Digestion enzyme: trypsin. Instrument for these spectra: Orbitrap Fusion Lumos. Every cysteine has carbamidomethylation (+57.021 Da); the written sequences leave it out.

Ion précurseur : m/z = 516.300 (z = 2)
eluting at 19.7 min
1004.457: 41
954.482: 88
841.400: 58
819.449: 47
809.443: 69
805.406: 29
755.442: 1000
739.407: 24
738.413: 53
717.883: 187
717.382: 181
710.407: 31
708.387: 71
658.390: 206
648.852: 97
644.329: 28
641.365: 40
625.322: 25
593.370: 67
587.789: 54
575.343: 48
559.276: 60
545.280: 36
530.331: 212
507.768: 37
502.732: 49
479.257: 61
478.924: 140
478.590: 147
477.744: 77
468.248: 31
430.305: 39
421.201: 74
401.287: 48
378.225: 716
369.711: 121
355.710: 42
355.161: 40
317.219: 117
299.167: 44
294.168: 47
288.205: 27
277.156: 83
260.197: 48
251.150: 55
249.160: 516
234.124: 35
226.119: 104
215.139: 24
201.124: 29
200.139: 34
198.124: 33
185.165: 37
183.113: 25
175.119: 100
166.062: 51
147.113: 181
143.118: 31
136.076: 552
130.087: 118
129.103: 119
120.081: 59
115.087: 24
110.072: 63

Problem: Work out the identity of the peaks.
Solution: 175.119 -> y1 +R; 288.205 -> y2 +I; 401.287 -> y3 +I; 530.331 -> y4 +E; 658.390 -> y5 +Q; 755.442 -> y6 +P; 378.225 -> y6(2+); 277.156 -> b2 +YL; 641.365 -> y5-NH3; 738.413 -> y6-NH3; 369.711 -> y6-NH3(2+); 249.160 -> a2; 198.124 -> internal PQ-CO; 226.119 -> internal PQ; 355.161 -> internal PQE; 468.248 -> internal LPQE; 136.076 -> imm(Y)

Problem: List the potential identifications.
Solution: YLPQEIIR
ID confidence: fairly confident, 90%
Further peaks fit a co-eluting peptide: IHRPAYTDYIGIK (3+, m/z 516.28): 147.113 -> y1; 251.150 -> b2; 260.197 -> y2; 317.219 -> y3; 430.305 -> y4; 575.343 -> b5; 593.370 -> y5; 809.443 -> y7; 954.482 -> b8